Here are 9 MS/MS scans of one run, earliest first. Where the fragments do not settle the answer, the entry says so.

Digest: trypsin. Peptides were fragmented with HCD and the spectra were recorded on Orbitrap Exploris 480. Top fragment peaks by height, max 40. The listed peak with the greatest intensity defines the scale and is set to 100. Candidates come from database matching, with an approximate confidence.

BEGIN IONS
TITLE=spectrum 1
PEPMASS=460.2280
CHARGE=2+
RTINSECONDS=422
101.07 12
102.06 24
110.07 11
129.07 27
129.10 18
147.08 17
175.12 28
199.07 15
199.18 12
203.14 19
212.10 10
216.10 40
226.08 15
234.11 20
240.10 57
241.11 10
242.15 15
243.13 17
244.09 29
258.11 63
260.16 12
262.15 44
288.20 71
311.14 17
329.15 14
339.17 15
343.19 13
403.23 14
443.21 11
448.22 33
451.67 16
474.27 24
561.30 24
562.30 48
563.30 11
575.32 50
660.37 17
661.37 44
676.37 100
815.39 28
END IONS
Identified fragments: 175.12 y1; 288.20 y2; 403.23 y3; 474.27 y4; 575.32 y5; 676.37 y6; 244.09 b2; 226.08 b2-H2O; 216.10 a2; 102.06 imm. E
Match: NETTADLR [0.95]
Mods: none
Theoretical neutral mass: 918.4407 Da
Precursor error: +0.8 ppm
Bonds covered: 6 of 7
Observed mass: 918.441 Da

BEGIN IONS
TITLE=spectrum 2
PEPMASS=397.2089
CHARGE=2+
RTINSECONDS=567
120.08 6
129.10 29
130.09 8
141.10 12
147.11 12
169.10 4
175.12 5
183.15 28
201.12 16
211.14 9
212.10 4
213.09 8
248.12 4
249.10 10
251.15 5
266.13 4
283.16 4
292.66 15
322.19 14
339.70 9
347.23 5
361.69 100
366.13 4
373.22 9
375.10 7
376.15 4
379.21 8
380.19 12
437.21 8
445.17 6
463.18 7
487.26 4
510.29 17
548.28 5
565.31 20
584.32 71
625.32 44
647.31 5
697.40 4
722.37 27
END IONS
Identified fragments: 147.11 y1; 347.23 y3; 510.29 y4; 625.32 y5; 722.37 y6; 361.69 y6++; 169.10 b2; 129.10 y1-H2O; 130.09 y1-NH3; 141.10 a2; 201.12 internal SI; 213.09 internal PD; 366.13 internal DYS; 376.15 internal PDY; 463.18 internal PDYS
Match: APDYSIK [0.85]; else none of these [0.15]
Mods: none
Theoretical neutral mass: 792.4018 Da
Precursor error: +1.9 ppm
Bonds covered: 5 of 6
Observed mass: 792.403 Da

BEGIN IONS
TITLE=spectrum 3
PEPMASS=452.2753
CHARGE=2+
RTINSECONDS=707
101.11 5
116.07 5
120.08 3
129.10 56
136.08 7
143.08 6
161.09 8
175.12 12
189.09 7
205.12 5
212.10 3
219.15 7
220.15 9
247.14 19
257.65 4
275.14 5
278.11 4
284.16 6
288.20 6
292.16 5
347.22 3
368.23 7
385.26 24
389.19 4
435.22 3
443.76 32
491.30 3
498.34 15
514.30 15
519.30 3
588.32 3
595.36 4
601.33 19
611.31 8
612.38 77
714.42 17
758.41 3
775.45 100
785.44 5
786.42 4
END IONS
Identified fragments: 175.12 y1; 288.20 y2; 385.26 y3; 498.34 y4; 612.38 y5; 775.45 y6; 292.16 b2; 519.30 b4; 368.23 y3-NH3; 595.36 y5-NH3; 275.14 b2-NH3; 389.19 b3-NH3; 101.11 a1; 491.30 a4; 443.76 parent-NH3++; 278.11 internal YN; 136.08 imm. Y
Match: KYNLPIR [0.99]
Mods: none
Theoretical neutral mass: 902.5338 Da
Precursor error: +2.5 ppm
Bonds covered: 6 of 6
Observed mass: 902.536 Da

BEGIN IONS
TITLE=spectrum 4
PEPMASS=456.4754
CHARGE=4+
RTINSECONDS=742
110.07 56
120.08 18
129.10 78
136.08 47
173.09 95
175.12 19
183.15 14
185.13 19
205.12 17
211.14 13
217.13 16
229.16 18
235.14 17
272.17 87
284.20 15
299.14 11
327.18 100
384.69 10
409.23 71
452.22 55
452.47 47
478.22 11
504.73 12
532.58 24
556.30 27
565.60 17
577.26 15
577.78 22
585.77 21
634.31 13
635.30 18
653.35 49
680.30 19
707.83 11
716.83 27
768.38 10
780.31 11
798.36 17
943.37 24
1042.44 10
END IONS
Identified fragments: 175.12 y1; 272.17 y2; 768.38 y6; 384.69 y6++; 185.13 b2; 556.30 b7; 504.73 y8-H2O++; 452.22 parent-NH3++++; 120.08 imm. F; 136.08 imm. Y; 452.47 parent-NH3++++ isotope
Match: LASGGGIGSPEEEGYFPR [0.45]; else none of these [0.55]
Observed mass: 1821.872 Da

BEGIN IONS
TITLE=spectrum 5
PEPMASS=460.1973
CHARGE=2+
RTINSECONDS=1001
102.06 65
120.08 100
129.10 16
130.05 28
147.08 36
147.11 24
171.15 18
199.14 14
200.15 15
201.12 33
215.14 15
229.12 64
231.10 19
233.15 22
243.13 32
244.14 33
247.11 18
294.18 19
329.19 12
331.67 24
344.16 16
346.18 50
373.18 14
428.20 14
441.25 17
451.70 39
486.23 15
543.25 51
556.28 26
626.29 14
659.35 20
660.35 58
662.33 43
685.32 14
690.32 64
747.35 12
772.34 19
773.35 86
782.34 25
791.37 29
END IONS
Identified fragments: 147.11 y1; 294.18 y2; 441.25 y3; 556.28 y4; 685.32 y5; 129.10 y1-H2O; 428.20 parent-CH4SO++; 102.06 imm. E; 120.08 imm. F
Match: M[+15.9949]SEDFFK [0.98]
Mods: oxidation on M1
Theoretical neutral mass: 918.3793 Da
Precursor error: +0.8 ppm
Bonds covered: 5 of 6
Observed mass: 918.380 Da

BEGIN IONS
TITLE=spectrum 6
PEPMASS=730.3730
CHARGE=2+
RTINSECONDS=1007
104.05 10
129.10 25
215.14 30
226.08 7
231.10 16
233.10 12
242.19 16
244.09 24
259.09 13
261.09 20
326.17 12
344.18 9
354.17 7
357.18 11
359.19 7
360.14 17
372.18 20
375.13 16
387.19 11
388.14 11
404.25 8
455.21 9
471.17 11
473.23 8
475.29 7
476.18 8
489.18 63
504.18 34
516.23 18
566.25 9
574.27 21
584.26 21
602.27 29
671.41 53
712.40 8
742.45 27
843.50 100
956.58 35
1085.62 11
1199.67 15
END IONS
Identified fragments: 404.25 y4; 475.29 y5; 671.41 y7; 742.45 y8; 843.50 y9; 956.58 y10; 1085.62 y11; 1199.67 y12; 261.09 b2; 375.13 b3; 504.18 b4; 129.10 y1-H2O; 233.10 a2; 476.18 a4; 215.14 internal IT; 226.08 internal EN-H2O; 244.09 internal EN; 326.17 internal EIT-H2O; 344.18 internal EIT; 357.18 internal NEI; 104.05 imm. M
Match: MENEITAPVAGTVK [0.90]
Mods: none
Theoretical neutral mass: 1458.7388 Da
Precursor error: -5.1 ppm
Bonds covered: 8 of 13
Observed mass: 1458.731 Da

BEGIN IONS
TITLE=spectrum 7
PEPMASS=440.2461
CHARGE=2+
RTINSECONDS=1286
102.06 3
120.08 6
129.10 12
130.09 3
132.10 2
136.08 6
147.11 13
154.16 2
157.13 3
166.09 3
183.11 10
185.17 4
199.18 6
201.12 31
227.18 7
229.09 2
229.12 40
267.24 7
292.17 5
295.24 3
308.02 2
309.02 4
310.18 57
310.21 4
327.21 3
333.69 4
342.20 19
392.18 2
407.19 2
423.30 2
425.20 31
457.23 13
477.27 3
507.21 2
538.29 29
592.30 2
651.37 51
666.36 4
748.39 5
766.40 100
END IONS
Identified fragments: 147.11 y1; 310.18 y2; 425.20 y3; 538.29 y4; 651.37 y5; 766.40 y6; 229.12 b2; 342.20 b3; 129.10 y1-H2O; 130.09 y1-NH3; 292.17 y2-H2O; 407.19 y3-H2O; 748.39 y6-H2O; 201.12 a2; 199.18 internal II-CO; 227.18 internal II; 392.18 internal IDY; 457.23 internal DIID; 136.08 imm. Y
Match: IDIIDYK [0.95]
Mods: none
Theoretical neutral mass: 878.4749 Da
Precursor error: +3.1 ppm
Bonds covered: 6 of 6
Observed mass: 878.478 Da

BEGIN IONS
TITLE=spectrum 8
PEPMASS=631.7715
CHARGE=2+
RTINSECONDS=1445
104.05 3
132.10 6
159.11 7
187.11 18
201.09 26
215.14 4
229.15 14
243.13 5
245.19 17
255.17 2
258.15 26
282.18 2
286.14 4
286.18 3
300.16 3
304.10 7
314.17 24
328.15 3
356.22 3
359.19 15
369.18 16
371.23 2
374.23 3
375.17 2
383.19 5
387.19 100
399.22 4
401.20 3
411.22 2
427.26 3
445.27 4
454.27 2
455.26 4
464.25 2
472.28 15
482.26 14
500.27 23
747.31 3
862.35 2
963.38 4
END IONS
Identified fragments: 747.31 y5; 862.35 y6; 963.38 y7; 300.16 b3; 401.20 b4; 383.19 b4-H2O; 104.05 imm. M
Match: GELTDYMYDR [0.55]; else none of these [0.45]
Observed mass: 1261.528 Da

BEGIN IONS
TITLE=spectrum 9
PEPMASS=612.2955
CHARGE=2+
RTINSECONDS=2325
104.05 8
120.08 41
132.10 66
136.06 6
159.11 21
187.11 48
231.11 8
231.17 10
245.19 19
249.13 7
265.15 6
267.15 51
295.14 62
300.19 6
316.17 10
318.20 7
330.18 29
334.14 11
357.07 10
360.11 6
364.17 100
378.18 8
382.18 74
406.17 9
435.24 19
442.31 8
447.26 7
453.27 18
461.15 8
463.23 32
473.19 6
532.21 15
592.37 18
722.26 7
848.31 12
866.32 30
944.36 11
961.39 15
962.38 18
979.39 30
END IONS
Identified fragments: no assignments
Match: not identified
Observed mass: 1222.576 Da